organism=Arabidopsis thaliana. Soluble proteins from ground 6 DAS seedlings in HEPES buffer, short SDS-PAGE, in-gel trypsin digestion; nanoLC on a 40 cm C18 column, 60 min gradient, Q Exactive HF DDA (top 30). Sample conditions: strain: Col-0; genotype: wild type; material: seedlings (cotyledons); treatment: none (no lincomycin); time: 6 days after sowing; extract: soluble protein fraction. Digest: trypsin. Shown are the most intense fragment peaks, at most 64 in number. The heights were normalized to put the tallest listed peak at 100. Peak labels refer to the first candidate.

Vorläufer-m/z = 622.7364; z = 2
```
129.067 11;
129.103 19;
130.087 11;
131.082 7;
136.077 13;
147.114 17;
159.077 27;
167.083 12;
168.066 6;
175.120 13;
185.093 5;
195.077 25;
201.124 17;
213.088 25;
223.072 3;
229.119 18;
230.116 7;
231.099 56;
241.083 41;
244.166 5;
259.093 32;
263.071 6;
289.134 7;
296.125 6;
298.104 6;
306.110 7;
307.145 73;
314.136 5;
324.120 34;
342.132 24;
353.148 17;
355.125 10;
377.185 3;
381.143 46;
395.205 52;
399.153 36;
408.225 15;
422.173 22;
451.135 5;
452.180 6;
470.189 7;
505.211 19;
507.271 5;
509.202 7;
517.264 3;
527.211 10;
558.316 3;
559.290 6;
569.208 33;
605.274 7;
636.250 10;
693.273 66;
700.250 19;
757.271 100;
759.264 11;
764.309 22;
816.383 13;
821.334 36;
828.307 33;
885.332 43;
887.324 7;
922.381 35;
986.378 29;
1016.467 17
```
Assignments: 147.114 [y1], 307.145 [y2], 422.173 [y3], 569.208 [y4], 700.250 [y5], 757.271 [y6], 828.307 [y7], 885.332 [y8], 986.378 [y9], 259.093 [b2], 129.103 [y1-H2O], 130.087 [y1-NH3], 289.134 [y2-H2O], 505.211 [y4-CH4SO], 636.250 [y5-CH4SO], 693.273 [y6-CH4SO], 764.309 [y7-CH4SO], 821.334 [y8-CH4SO], 922.381 [y9-CH4SO], 241.083 [b2-H2O], 342.132 [b3-H2O], 399.153 [b4-H2O], 470.189 [b5-H2O], 527.211 [b6-H2O], 231.099 [a2], 129.067 [int GA], 131.082 [int TG-CO], 159.077 [int TG], 230.116 [int TGA], 263.071 [int M[Oxidation]D], 451.135 [int GMM[Oxidation]D]
Interpretation: EETGAGMM[Oxidation]DC[Carbamidomethyl]K
Probability correct: 98%
PTMs: oxidation on M8 and carbamidomethylation on C10
Calculated monoisotopic mass: 1243.4519 Da
Matched intensity: 67%
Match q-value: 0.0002
Precursor neutral mass: 1243.458 Da
Order taken from the database: none